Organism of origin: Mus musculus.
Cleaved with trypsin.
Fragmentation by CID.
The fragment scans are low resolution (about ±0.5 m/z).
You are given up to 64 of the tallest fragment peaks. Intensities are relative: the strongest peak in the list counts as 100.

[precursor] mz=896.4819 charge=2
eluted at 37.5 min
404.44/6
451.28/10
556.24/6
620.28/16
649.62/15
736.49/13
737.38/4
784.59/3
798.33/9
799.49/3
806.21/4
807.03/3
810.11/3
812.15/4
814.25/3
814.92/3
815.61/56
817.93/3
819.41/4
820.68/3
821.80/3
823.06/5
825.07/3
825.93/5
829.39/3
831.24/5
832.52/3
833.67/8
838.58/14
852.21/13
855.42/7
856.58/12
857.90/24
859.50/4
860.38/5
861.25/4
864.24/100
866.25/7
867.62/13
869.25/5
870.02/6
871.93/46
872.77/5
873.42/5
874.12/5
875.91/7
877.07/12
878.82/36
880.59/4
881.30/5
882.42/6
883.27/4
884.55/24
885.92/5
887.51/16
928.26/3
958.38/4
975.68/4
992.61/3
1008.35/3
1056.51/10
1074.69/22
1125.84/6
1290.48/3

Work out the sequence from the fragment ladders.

Charge 2+ and m/z 896.4819 put the neutral mass of the precursor at 1790.949 Da.

Here is the y series, read from the C-terminus and starting from water plus a proton (19.018):
y1 451.28: +432.26 = K(+304.21)
y3 649.62: +198.34 = maybe P + T, or V + V; order not shown
y4 736.49: +86.87 = S
y5 864.24: +127.75 = Q
y7 1074.69: +210.45 = maybe L/I + P; order not shown
Gap between the last y ion and the whole peptide (MH+): 717.27 = a stretch of undetermined residues

The b-ion series, read from the N-terminus, with a start of 1.007 (one proton):
b1 404.44: +403.43 = V with the terminal +304.21
b(n) 815.61: +411.17 = a stretch of undetermined residues
b(n) 1056.51: +240.90 = maybe L/I + Q; order not shown

Joining the ladders at b 404.44 and y 1074.69: 313.83 = maybe Q + W; order not shown
Joining the ladders at b 815.61 and y 1074.69: 97.34 = P
Joining the ladders at b 815.61 and y 864.24: 113.11 = L/I

Partial sequence: [+304.2071]-V[313.83]PLQS[198.34]K[+304.2071]. Each L may be isoleucine.

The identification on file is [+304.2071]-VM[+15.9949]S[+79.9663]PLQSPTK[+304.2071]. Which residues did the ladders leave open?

The gap of 313.83 is M[+15.9949]S[+79.9663], calculated 314.034.
The gap of 198.34 is PT, calculated 198.100.
The whole peptide comes to 1790.950 Da, against 1790.949 measured.

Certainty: 0.99
Peak assignments:
m/z 864.24: y5
m/z 815.61: b4
m/z 1074.69: y7
m/z 620.28: b3-98
m/z 887.51: precursor-18^2
m/z 649.62: y3
m/z 736.49: y4
m/z 1056.51: b6
m/z 451.28: y1
m/z 798.33: b4-17
m/z 404.44: b1
m/z 958.38: b6-98
m/z 737.38: y4 isotope
m/z 799.49: b4-17 isotope